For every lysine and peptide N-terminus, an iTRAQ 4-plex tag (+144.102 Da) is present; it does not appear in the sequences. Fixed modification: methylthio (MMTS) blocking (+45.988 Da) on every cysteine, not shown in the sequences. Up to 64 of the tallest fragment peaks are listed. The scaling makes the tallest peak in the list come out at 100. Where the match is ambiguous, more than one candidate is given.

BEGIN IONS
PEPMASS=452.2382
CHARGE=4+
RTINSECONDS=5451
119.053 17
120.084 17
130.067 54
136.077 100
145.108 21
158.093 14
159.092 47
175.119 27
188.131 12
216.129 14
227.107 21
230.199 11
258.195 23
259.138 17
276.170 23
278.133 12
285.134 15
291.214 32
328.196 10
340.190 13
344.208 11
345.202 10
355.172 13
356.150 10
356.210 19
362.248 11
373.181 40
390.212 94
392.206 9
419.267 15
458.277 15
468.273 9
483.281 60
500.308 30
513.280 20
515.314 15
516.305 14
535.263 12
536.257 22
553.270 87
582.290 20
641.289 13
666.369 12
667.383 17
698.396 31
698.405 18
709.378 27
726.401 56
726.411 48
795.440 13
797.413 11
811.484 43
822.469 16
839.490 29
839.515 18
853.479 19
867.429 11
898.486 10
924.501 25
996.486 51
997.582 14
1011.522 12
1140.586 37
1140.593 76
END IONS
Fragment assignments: y_1 +R 175.119, y_2 +T 276.170, y_3 +N 390.212, y_4 +Y 553.270, y_5 +L 666.369, b_2 +AQ 344.208, b_3 +R 500.308, b_5 +PE 726.401, b_6 +L 839.490, b_7 2+ +W 513.280, b_8 +D 1140.593, y_1-NH3 158.093, y_2-NH3 259.138, y_3-NH3 373.181, y_4-H2O 535.263, y_4-NH3 536.257, b_3-NH3 483.281, b_5-NH3 709.378, b_6-NH3 822.469, a_5 698.405, int. PEL 340.190, imm. Y 136.077, imm. W 159.092
Best hit: AQRPELWDLYNTR
Estimated probability: 99%
Molecular formula: C78[13C]3H124N23[15N]O23 | Calculated mass: 1804.9342 Da | Mass error: -5.8 ppm | Bonds covered: 10 of 12 | Order taken from the database: A1-Q2, P4-E5

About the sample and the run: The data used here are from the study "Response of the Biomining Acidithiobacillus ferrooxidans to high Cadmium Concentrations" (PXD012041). Species sampled: Acidithiobacillus ferrooxidans ATCC 53993. Protease for the digest: trypsin. The instrument used was TripleTOF 5600.